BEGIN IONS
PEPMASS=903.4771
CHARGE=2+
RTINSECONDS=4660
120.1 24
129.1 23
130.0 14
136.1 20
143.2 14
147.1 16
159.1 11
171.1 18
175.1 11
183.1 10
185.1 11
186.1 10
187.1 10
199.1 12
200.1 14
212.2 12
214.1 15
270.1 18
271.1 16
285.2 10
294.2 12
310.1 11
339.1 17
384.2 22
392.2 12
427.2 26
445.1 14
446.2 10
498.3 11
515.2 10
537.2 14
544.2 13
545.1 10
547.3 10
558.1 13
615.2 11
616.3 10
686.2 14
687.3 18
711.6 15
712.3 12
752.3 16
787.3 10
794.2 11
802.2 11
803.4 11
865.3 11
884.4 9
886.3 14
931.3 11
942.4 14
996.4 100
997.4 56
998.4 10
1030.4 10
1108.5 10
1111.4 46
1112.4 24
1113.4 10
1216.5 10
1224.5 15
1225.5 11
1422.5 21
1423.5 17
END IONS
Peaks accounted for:
- y1, 147.1
- y2, 310.1
- y4, 537.2
- y6, 752.3
- y8, 996.4
- y9, 1111.4
- y10, 1224.5
- y12, 1422.5
- b2, 171.1
- b3, 270.1
- b4, 384.2
- a2, 143.2
- F immonium, 120.1
- Y immonium, 136.1
- y8 13C, 997.4
- y9 13C, 1112.4
- y10 13C, 1225.5
- y12 13C, 1423.5
Best match: LGVNPTLDPFSQNLYK
Probability: 99%
Mods: none
Elemental formula: C83H128N20O25
Calculated mass: 1804.9359 Da
Mass error: +2.0 ppm
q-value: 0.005
Taxon: Exaiptasia diaphana
Order not fixed by the main ion series: L1-G2, P5-T6, P9-F10, S11-Q12, N13-L14

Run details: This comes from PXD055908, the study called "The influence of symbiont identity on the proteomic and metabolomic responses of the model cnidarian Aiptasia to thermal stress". Sampled organism(s): Exaiptasia diaphana. The sample: material: host tissue fraction (symbionts removed). Digestion protease: trypsin. Spectra were recorded on Orbitrap Fusion Lumos using HCD fragmentation. The fragment scans are low resolution (about ±0.5 m/z).